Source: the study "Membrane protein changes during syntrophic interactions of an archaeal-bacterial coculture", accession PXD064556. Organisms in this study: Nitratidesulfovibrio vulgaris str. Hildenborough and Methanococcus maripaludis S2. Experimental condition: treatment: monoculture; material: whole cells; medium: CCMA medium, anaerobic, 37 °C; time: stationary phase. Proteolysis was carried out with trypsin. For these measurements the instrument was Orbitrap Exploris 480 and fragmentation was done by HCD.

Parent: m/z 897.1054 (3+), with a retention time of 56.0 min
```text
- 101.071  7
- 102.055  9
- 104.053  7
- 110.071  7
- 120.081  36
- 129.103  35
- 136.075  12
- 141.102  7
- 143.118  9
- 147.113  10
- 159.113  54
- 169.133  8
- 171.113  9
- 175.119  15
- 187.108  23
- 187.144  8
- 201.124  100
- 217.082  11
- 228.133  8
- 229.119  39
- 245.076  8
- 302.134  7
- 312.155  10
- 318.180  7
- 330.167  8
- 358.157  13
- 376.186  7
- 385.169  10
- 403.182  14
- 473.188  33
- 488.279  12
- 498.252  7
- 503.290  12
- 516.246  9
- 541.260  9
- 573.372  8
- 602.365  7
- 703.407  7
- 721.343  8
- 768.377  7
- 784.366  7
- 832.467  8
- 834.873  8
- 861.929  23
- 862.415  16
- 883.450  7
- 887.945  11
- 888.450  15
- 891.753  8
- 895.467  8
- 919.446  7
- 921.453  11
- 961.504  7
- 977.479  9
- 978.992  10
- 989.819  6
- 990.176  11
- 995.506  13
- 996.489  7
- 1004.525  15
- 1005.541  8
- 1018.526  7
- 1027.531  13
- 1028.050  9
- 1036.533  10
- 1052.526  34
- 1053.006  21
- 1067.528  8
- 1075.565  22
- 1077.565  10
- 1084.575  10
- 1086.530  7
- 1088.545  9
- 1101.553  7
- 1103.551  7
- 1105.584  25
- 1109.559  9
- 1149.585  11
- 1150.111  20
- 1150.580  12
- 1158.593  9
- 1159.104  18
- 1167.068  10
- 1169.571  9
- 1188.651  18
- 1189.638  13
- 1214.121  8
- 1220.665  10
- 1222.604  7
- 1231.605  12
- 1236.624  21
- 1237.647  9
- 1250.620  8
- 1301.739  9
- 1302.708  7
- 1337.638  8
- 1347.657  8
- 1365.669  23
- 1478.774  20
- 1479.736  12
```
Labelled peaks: 147.113 y1 +K; 503.290 y4 +NNK; 602.365 y5 +V; 703.407 y6 +T; 1004.525 y9 +SDV; 1105.584 y10 +T; 1236.624 y11 +M; 1365.669 y12 +E; 1478.774 y13 +I; 921.453 y16(2+) +SYI; 978.992 y17(2+) +D; 1052.526 y18(2+) +F; 229.119 b2 +DI; 358.157 b3 +E; 473.188 b4 +D; 129.103 y1-H2O; 1088.545 y10-NH3; 1347.657 y12-H2O; 1222.604 y21-NH3(2+); 201.124 a2; 330.167 a3; 302.134 int(SDV); 376.186 int(DIF); 403.182 int(TSDV); 102.055 imm. E; 104.053 imm. M; 120.081 imm. F; 136.075 imm. Y
Sequence: DIEDIFDSYIIEMTSDVTVNNKK
Confidence: possible
Competing matches: DIEDLFDSYIIEMTSDVTVNNKK - possible
Leucine and isoleucine cannot be told apart here.
Neutral mass: 2688.294 Da